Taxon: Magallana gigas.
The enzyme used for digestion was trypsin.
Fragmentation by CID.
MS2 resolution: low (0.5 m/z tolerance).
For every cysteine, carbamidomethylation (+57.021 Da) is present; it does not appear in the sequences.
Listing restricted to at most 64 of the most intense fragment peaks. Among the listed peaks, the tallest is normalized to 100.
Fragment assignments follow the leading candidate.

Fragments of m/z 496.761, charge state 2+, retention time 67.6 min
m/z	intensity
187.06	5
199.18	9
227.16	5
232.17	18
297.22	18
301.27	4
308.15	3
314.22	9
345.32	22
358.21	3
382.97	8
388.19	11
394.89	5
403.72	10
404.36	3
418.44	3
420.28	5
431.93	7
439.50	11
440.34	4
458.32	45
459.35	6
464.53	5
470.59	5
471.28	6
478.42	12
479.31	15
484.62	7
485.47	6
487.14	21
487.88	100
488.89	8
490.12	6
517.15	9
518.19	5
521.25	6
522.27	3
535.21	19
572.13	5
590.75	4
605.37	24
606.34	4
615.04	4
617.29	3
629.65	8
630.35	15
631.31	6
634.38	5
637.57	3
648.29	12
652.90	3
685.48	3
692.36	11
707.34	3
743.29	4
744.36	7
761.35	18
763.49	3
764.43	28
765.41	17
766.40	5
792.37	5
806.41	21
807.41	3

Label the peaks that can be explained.
  187.06 b2
  232.17 y2
  345.32 y3
  388.19 b4
  403.72 y7 2+
  458.32 y4
  459.35 y4 13C
  487.88 parent-H2O 2+
  517.15 b5-H2O
  535.21 b5
  605.37 y5
  606.34 y5 13C
  630.35 b6-H2O
  648.29 b6
  692.36 y6
  743.29 b7-H2O
  744.36 b7-NH3
  761.35 b7
  806.41 y7
  807.41 y7 13C

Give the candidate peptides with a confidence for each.
#1 GENSFILGR (high, 99%)